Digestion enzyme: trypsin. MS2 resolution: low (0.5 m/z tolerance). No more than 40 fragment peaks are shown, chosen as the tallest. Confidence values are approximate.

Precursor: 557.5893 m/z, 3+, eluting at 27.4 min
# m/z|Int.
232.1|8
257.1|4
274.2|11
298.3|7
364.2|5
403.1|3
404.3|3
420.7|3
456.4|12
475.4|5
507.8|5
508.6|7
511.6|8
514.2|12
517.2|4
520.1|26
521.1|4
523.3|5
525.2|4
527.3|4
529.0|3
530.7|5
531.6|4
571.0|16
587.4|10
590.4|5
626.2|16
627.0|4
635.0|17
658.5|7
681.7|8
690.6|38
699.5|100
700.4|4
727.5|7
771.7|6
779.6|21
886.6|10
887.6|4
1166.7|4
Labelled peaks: 232.1 (y2), 404.3 (y4), 475.4 (y5), 590.4 (y6), 727.5 (y7), 364.2 (y7^2+), 420.7 (y8^2+), 456.4 (y9^2+), 571.0 (y11^2+), 635.0 (y12^2+), 699.5 (y13^2+), 779.6 (y14^2+), 274.2 (b2), 403.1 (b3), 690.6 (y13-H2O^2+), 514.2 (b4-NH3 or y14-H2O^3+), 520.1 (y14^3+ or y10^2+)
Top candidate: LC(cam)EQTQALHDAGN(deam)GR
Match confidence: 0.95
Other possibilities: none found
Molecular formula: C66H107N23O26S
Backbone bonds with an ion: 11 of 14
Observed mass: 1669.746 Da